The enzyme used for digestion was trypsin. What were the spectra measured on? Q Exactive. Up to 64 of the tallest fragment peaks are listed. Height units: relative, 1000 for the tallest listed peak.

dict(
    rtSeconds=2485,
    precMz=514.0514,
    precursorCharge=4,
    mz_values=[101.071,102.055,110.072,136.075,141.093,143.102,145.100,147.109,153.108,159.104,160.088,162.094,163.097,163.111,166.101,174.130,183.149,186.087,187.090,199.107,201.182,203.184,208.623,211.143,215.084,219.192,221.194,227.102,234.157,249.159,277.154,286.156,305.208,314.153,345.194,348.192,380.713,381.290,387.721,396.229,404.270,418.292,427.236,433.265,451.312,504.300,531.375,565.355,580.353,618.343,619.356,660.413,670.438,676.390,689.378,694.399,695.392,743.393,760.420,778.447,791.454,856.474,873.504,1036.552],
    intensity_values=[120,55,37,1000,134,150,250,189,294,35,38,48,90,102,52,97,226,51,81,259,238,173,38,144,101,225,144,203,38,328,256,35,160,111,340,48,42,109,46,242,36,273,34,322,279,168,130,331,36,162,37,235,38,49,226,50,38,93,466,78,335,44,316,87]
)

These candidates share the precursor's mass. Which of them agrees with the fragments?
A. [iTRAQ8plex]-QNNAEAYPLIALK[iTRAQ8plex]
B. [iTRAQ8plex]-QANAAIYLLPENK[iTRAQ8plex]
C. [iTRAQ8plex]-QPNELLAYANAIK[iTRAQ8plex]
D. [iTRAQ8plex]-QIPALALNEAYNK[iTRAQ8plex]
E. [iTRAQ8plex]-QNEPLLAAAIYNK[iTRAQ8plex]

Best fit: B

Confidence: very strong, 99%
Interpreted peaks: 101.07 Q immonium, 102.06 E immonium, 136.08 Y immonium, 183.15 int(LP-28), 186.09 int(AN), 199.11 int(PE-28), 211.14 int(LP), 227.10 int(PE), 305.21 intact tag, 387.72 y4-17^2+, 396.23 y4^2+, 433.27 b1, 451.31 y1, 504.30 b2, 565.36 y2, 618.34 b3, 676.39 y3-18, 689.38 b4, 694.40 y3, 743.39 b5-17, 760.42 b5, 791.45 y4, 856.47 b6-17, 873.50 b6, 1036.55 b7